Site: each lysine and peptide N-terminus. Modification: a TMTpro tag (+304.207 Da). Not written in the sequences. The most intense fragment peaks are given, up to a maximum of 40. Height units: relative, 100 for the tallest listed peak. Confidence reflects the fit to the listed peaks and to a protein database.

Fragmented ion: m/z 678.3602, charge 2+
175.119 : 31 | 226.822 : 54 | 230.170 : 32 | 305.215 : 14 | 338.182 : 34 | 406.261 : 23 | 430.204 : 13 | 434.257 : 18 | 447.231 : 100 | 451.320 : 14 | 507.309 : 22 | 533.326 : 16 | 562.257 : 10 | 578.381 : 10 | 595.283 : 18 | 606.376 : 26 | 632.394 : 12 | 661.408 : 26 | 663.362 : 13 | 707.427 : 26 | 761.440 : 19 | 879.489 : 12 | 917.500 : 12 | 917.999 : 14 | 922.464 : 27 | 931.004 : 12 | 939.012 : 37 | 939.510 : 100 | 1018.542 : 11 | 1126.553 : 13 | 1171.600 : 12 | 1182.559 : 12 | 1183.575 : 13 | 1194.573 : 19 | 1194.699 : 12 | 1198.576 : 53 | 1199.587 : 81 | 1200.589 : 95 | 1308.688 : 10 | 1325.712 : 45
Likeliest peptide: EVVEQEYR
Certainty: firm, 99%
Chemical formula: C53[13C]7H95N13[15N]2O20
Mass error: +0.4 ppm
Explained intensity: 20%
Cleavages seen: 6 of 7
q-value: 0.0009
Neutral mass: 1354.706 Da
Fragment annotation: 175.119 y(1); 338.182 y(2); 595.283 y(4); 922.464 y(7); 434.257 b(1); 533.326 b(2); 632.394 b(3); 761.440 b(4); 1018.542 b(6); 406.261 a(1); 305.215 cleaved tag

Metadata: Protease: trypsin. Spectra were acquired on Orbitrap Fusion Lumos.